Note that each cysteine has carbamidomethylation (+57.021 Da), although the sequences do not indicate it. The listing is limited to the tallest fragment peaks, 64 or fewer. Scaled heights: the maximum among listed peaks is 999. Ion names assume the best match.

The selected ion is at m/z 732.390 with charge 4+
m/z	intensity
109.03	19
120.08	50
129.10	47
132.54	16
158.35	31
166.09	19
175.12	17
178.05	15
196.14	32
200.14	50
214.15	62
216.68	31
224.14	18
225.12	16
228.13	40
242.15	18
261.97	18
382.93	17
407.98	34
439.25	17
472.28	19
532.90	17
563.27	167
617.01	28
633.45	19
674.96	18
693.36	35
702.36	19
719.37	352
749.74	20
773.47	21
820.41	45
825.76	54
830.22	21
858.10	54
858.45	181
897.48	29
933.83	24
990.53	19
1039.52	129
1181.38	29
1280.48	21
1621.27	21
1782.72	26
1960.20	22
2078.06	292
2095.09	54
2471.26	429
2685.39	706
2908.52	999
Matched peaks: 175.12 = y1, 563.27 = y5, 719.37 = y7, 2471.26 = y22, 858.10 = y23+++, 2685.39 = y24, 242.15 = b2, 990.53 = b17++, 2095.09 = b18, 224.14 = b2-H2O, 225.12 = b2-NH3, 439.25 = b4-NH3, 2078.06 = b18-NH3, 214.15 = a2, 120.08 = imm F
Peptide matches:
#1 QLLTPLRDQFTRAPLDNDIGVSEATR (0.90)
Elemental formula: C126H208N38O42 | Theoretical neutral mass: 2925.5308 Da | Share of listed intensity explained: 51% | Bonds covered: 8 of 25 | Organism: Escherichia coli | Precursor neutral mass: 2925.531 Da | Stretches of unproven order: Q1-L2, P5-N17, G20-V21, S22-T25

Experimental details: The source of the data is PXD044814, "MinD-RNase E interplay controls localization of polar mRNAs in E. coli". The specimen is from Escherichia coli. Sample details: strain: chi1488 (minicell-producing); material: minicells (cell poles); extract: anti-GFP pull-down of MS2-GFP-bound RNA, on-bead tryptic digest. The protease used was trypsin. Mass spectrometer: Q Exactive Plus. Fragment m/z values are singly charged equivalents where a charge could be assigned, and as recorded otherwise.